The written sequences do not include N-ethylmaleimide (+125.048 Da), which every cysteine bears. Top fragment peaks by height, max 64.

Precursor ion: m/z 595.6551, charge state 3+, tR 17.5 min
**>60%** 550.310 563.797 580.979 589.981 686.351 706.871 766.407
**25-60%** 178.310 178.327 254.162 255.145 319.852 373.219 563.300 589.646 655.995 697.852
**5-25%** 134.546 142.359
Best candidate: PRPRPAAPAGQPSETPR (toss-up)
Observed mass: 1783.943 Da
Fragment assignments:
  589.981 parent-NH3^3
  686.351 y6
  766.407 y15^2
  706.871 b14^2
  550.310 b11^2
  254.162 b2
  589.646 parent-H2O^3
  373.219 y3
  255.145 y2-NH3

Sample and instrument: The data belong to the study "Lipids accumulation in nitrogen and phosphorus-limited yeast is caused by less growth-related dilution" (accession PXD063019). The study covers Yarrowia lipolytica and Rhodotorula toruloides. Sample details: strain: IFO0880; material: cells; method: label-free data-dependent acquisition, Orbitrap Fusion Lumos. The peptides result from digestion with trypsin. Ion dissociation was performed by HCD.